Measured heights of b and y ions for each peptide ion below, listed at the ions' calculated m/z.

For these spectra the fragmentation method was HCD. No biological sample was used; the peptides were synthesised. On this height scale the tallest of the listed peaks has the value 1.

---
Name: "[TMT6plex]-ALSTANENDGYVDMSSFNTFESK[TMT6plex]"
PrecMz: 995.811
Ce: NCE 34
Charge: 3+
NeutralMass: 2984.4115
Mz: [301.207, 376.276, 414.291, 463.308, 501.323, 592.350, 602.371, 673.408, 739.419, 787.451, 840.466, 916.494, 954.509, 1030.537, 1101.578, 1145.564, 1188.610, 1202.585, 1275.642, 1365.648, 1406.682, 1464.717, 1521.709, 1579.744]
rel: [0.11, 0.57, 0.29, 1.00, 0.26, 0.86, 0.30, 0.78, 0.83, 0.48, 0.50, 0.55, 0.67, 0.27, 0.41, 0.38, 0.40, 0.78, 0.48, 0.38, 0.11, 0.18, 0.28, 0.15]
label: ["b1", "y1", "b2", "y2", "b3", "y3", "b4", "b5", "y4", "b6", "y5", "b7", "y6", "b8", "y7", "b9", "y8", "b10", "y9", "b11", "y10", "b12", "y11", "b13"]

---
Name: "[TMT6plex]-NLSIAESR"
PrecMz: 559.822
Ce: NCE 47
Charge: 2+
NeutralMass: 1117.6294
Mz: [175.119, 262.151, 344.213, 391.194, 457.297, 462.231, 544.329, 575.315, 657.413, 662.347, 728.450, 775.431, 857.493]
rel: [0.65, 1.00, 0.65, 0.04, 0.34, 0.08, 0.67, 0.04, 0.20, 0.07, 0.11, 0.04, 0.03]
label: ["y1", "y2", "b1", "y3", "b2", "y4", "b3", "y5", "b4", "y6", "b5", "y7", "b6"]

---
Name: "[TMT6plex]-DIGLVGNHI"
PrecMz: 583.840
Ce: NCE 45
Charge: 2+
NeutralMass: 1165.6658
Mz: [269.161, 345.197, 383.204, 440.225, 458.281, 515.303, 518.293, 539.294, 628.387, 727.455, 784.477, 898.520]
rel: [0.39, 0.67, 0.02, 0.03, 0.26, 0.95, 0.01, 0.02, 1.00, 0.28, 0.26, 0.23]
label: ["y2", "b1", "y3", "y4", "b2", "b3", "b8 2+", "y5", "b4", "b5", "b6", "b7"]

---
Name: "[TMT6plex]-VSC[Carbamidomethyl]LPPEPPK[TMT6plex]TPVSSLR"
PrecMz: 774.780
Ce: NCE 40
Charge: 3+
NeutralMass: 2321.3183
Mz: [175.119, 288.203, 329.239, 375.235, 416.271, 462.267, 558.851, 576.301, 607.377, 655.903, 658.388, 689.385, 720.425, 759.436, 768.951, 782.452, 786.438, 817.477, 997.551, 1012.534, 1074.611, 1116.694, 1213.747, 1310.799, 1439.842, 1536.895, 1633.948]
rel: [0.36, 0.03, 0.29, 0.02, 0.19, 0.05, 0.03, 1.00, 0.24, 0.90, 0.18, 0.88, 0.05, 0.10, 0.08, 0.02, 0.08, 0.26, 0.02, 0.19, 0.02, 0.04, 0.18, 0.38, 0.04, 0.08, 0.09]
label: ["y1", "y2", "b1", "y3", "b2", "y4", "y8 2+", "b3", "y9 2+", "y10 2+", "y6", "b4", "y11 2+", "y7", "y12 2+", "b10 2+", "b5", "y13 2+", "y16 2+", "b7", "b16 2+", "y8", "y9", "y10", "y11", "y12", "y13"]

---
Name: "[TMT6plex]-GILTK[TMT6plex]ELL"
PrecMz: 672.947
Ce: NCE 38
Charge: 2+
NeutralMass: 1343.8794
Mz: [287.192, 400.276, 486.336, 513.360, 550.858, 607.400, 614.407, 731.486, 832.534, 945.618, 1058.702]
rel: [0.23, 0.33, 0.19, 0.27, 1.00, 0.63, 0.17, 0.12, 0.22, 0.29, 0.13]
label: ["b1", "b2", "b5 2+", "b3", "b6 2+", "b7 2+", "b4", "y4", "y5", "y6", "y7"]

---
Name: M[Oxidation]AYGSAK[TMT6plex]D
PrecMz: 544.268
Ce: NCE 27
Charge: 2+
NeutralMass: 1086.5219
Mz: [219.080, 382.143, 435.232, 477.749, 491.303, 562.340, 649.372, 706.393, 869.457, 940.494]
rel: [0.60, 0.50, 0.12, 0.21, 0.24, 0.23, 0.30, 1.00, 0.68, 0.10]
label: ["b2", "b3", "y6 2+", "b7 2+", "y2", "y3", "y4", "y5", "y6", "y7"]

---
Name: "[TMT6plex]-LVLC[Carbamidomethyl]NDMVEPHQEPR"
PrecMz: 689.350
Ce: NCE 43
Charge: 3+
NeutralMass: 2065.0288
Mz: [175.119, 272.172, 333.670, 343.254, 382.196, 401.214, 442.323, 529.273, 555.407, 666.332, 715.437, 763.385, 829.480, 892.427, 944.507, 991.496, 1075.548, 1122.536]
rel: [0.32, 0.84, 0.17, 0.68, 0.03, 0.04, 1.00, 0.18, 0.61, 0.10, 0.16, 0.37, 0.04, 0.05, 0.39, 0.05, 0.04, 0.02]
label: ["y1", "y2", "y5 2+", "b1", "y6 2+", "y3", "b2", "y4", "b3", "y5", "b4", "y6", "b5", "y7", "b6", "y8", "b7", "y9"]

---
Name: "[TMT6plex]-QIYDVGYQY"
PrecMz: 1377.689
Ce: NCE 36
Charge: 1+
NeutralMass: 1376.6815
Mz: [358.229, 471.313, 634.376, 749.403, 848.472, 905.493, 1068.556]
rel: [0.78, 0.31, 0.14, 1.00, 0.10, 0.14, 0.02]
label: ["b1", "b2", "b3", "b4", "b5", "b6", "b7"]

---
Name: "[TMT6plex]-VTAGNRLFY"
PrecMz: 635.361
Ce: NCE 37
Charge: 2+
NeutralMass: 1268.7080
Mz: [182.081, 329.150, 329.239, 414.748, 430.286, 471.290, 501.323, 544.824, 558.345, 598.335, 672.388, 712.378, 769.399, 840.436, 941.484]
rel: [0.12, 0.27, 0.49, 0.79, 0.37, 0.15, 0.48, 0.19, 0.39, 0.08, 0.29, 0.03, 0.18, 0.28, 1.00]
label: ["y1", "y2", "b1", "b6 2+", "b2", "b7 2+", "b3", "b8 2+", "b4", "y4", "b5", "y5", "y6", "y7", "y8"]

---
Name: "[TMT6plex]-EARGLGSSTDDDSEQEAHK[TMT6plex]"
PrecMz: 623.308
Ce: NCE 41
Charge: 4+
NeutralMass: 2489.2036
Mz: [257.171, 292.690, 293.679, 357.211, 359.213, 376.276, 450.759, 485.761, 494.275, 513.335, 529.277, 544.799, 584.372, 602.312, 659.825, 713.414, 717.339, 752.342, 760.855, 825.376, 841.473, 889.406, 953.927]
rel: [0.46, 0.11, 0.02, 0.06, 0.07, 0.77, 0.06, 0.02, 0.09, 0.51, 0.02, 0.09, 0.30, 0.45, 0.45, 0.16, 1.00, 0.16, 0.33, 0.36, 0.03, 0.11, 0.07]
label: ["y2 2+", "y3 2+", "b3 2+", "y4 2+", "b1", "y1", "b7 2+", "y6 2+", "b8 2+", "y2", "y7 2+", "b9 2+", "y3", "b10 2+", "b11 2+", "y4", "b12 2+", "y11 2+", "b13 2+", "b14 2+", "y5", "b15 2+", "b16 2+"]

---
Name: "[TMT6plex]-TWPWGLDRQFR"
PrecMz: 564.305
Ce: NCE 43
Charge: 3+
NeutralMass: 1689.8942
Mz: [175.119, 303.677, 322.187, 331.218, 361.191, 417.733, 446.243, 450.246, 517.297, 539.283, 587.809, 606.347, 614.350, 621.335, 680.849, 685.364, 758.899, 800.429, 857.451, 1174.612]
rel: [0.60, 0.43, 0.11, 0.64, 0.05, 0.02, 0.06, 0.23, 1.00, 0.03, 0.33, 0.12, 0.02, 0.05, 0.07, 0.02, 0.04, 0.05, 0.09, 0.02]
label: ["y1", "y4 2+", "y2", "b1", "y5 2+", "y6 2+", "y7 2+", "y3", "b2", "y8 2+", "y9 2+", "y4", "b3", "b8 2+", "y10 2+", "b9 2+", "b10 2+", "b4", "b5", "y9"]

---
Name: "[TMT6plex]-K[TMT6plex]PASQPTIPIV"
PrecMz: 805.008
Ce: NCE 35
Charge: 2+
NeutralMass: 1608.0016
Mz: [231.170, 328.223, 441.307, 485.808, 534.334, 584.858, 587.428, 639.408, 641.400, 689.927, 746.469, 755.518, 842.550, 970.609, 1168.709, 1281.793]
rel: [0.07, 0.28, 0.02, 0.52, 0.08, 1.00, 0.32, 0.01, 0.24, 0.02, 0.01, 0.03, 0.05, 0.18, 0.12, 0.08]
label: ["y2", "y3", "y4", "b5 2+", "b6 2+", "b7 2+", "b1", "y6", "b8 2+", "b9 2+", "b10 2+", "b3", "b4", "b5", "b7", "b8"]